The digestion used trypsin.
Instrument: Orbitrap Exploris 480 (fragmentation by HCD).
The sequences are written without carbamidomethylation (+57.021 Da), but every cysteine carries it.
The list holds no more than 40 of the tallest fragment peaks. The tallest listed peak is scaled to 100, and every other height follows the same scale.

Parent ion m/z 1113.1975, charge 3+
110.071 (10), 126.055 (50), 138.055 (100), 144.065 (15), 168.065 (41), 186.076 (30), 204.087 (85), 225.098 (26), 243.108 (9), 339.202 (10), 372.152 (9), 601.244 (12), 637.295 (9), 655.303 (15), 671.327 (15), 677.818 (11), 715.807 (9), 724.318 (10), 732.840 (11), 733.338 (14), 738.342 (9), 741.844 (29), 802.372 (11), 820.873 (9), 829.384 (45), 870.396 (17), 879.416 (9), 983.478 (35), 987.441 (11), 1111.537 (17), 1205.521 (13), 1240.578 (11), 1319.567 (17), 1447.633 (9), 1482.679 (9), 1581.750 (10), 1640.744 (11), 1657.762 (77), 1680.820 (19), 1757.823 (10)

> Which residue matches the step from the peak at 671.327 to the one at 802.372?
The spacing comes out at 131.045. That corresponds to methionine (M), residue mass 131.040.

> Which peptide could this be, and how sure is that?
SHTDTLTNIQENQVVPLQNSMNAMHQQMK - 99%

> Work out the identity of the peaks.
671.327,y5
802.372,y6
987.441,y8
1205.521,y10
1319.567,y11
1447.633,y12
724.318,y12²⁺
1657.762,y14
829.384,y14²⁺
225.098,b2
655.303,b6
870.396,b8
983.478,b9
1111.537,b10
1240.578,b11
677.818,b12²⁺
1482.679,b13
741.844,b13²⁺
1581.750,b14
1680.820,b15
715.807,y12-NH3²⁺
1640.744,y14-NH3
820.873,y14-NH3²⁺
637.295,b6-H2O
738.342,b7-H2O
732.840,b13-H2O²⁺
733.338,b13-NH3²⁺
243.108,int. NQ
339.202,int. PLQ
372.152,int. QEN
110.071,imm(H)

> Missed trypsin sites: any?
None present.

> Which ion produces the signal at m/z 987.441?
m/z 987.441 is y8: the last 8 residues (NAMHQQMK), charge 1+.